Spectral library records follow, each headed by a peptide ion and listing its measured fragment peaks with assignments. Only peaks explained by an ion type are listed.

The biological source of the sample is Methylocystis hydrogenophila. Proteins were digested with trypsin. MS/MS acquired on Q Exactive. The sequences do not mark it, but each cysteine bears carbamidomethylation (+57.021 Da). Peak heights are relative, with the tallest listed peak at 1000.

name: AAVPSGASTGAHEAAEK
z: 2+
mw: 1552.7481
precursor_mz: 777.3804
masses: [115.087, 129.102, 130.087, 143.082, 147.113, 157.097, 185.093, 197.128, 242.113, 242.150, 276.155, 313.150, 347.193, 400.182, 418.231, 547.275, 564.767, 599.277, 608.286, 647.804, 656.810, 684.329, 706.345, 755.368, 812.389, 913.434, 1000.470, 1071.508, 1128.524, 1215.561, 1294.614, 1312.615]
heights: [21, 15, 14, 78, 29, 22, 37, 64, 25, 60, 19, 56, 21, 13, 28, 22, 50, 13, 57, 75, 1000, 42, 98, 13, 61, 50, 108, 33, 61, 70, 25, 298]
assignment: ["a2+", "y1-H2O+", "y1-NH3+", "b2+", "y1+", "internal PS-CO", "internal PS", "internal VP", "internal PSG", "b3+", "y2+", "internal PSGA", "y3+", "internal PSGAS", "y4+", "y5+", "y12++", "y13-H2O++", "y13++", "y14-H2O++", "y14++", "y6+", "y15++", "y7+", "y8+", "y9+", "y10+", "y11+", "y12+", "y13+", "y14-H2O+", "y14+"]
Match confidence: high

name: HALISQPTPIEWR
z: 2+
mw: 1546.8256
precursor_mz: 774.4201
masses: [110.072, 157.134, 158.092, 173.129, 175.119, 181.108, 185.129, 199.180, 201.124, 209.103, 227.176, 298.213, 304.177, 322.187, 340.184, 361.199, 407.277, 435.272, 490.242, 504.292, 522.304, 622.364, 632.352, 650.363, 683.348, 700.377, 765.415, 801.432, 830.455, 880.461, 881.462, 898.478, 1008.522, 1009.513, 1026.537, 1095.559, 1096.544, 1113.569, 1209.628, 1226.653, 1322.705, 1339.738, 1410.775]
heights: [448, 25, 20, 20, 117, 266, 33, 86, 35, 1000, 38, 20, 390, 513, 19, 213, 97, 284, 27, 61, 71, 24, 103, 162, 29, 87, 169, 37, 10, 26, 26, 720, 20, 57, 123, 22, 33, 703, 11, 373, 11, 494, 167]
assignment: ["Imm-H", "internal AL-CO", "y1-NH3+", "internal IS-CO", "y1+", "a2+", "internal AL", "internal LI-CO", "internal IS", "b2+", "internal LI", "internal ALI", "b3-H2O+", "b3+", "internal PIE", "y2+", "a4+", "b4+", "y3+", "b5-H2O+", "b5+", "a6+", "b6-H2O+", "b6+", "y5-NH3+", "y5+", "p-H2O++", "y6+", "b8-H2O+", "y7-H2O+", "y7-H2O+ isotope", "y7+", "y8-H2O+", "y8-NH3+", "y8+", "y9-H2O+", "y9-NH3+", "y9+", "y10-NH3+", "y10+", "y11-NH3+", "y11+", "y12+"]
Match confidence: high